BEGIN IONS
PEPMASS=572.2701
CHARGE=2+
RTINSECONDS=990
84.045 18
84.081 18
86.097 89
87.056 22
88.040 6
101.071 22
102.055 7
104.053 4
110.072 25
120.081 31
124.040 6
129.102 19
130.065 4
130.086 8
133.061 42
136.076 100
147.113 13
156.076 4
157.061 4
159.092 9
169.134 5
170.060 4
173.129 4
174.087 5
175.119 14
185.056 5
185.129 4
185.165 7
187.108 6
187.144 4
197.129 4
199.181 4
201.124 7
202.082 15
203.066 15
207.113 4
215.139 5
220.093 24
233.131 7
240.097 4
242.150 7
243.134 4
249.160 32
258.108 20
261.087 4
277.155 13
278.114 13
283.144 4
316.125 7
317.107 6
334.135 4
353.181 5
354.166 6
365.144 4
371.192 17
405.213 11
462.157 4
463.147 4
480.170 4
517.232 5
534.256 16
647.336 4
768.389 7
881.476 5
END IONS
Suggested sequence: YLQEIYNSN (prob. 99%)
Mods: none; Elemental formula: C51H74N12O18; Theoretical neutral mass: 1142.5244 Da; Precursor error: +1.1 ppm; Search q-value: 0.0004; From protein: Fibrinogen gamma chain (FGG, P02679); Protein positions: 135-143
Peak identities: imm Y = 136.076 | imm L/I = 86.097 | y1 = 133.061 | a2 = 249.160 | y2 = 220.093 | imm Q = 101.071 | imm N = 87.056 | internal QE = 258.108 | imm E-H2O = 84.045 | internal LQE = 371.192 | b4 = 534.256 | y2-NH3 = 203.066 | y2-H2O = 202.082 | internal YN = 278.114 | b2 = 277.155 | b3 = 405.213 | y3-H2O = 316.125 | internal LQ = 242.150 | imm E = 102.055 | y3-NH3 = 317.107 | internal EI-CO = 215.139 | internal LQE-H2O = 353.181 | b4-NH3 = 517.232 | internal YNS = 365.144 | b5 = 647.336 | internal EI = 243.134 | y4-NH3 = 480.170 | y3 = 334.135 | internal QE-H2O = 240.097

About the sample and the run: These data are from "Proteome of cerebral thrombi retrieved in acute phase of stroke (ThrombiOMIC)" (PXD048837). Species: Homo sapiens. Sample conditions: material: cerebral thrombus; clinical group: acute ischemic stroke with large vessel occlusion; treatment: mechanical thrombectomy; extract: gel portion 130-40 kDa, in-gel tryptic digest. The proteins were cleaved with trypsin. Spectra from Q Exactive, fragmentation method HCD.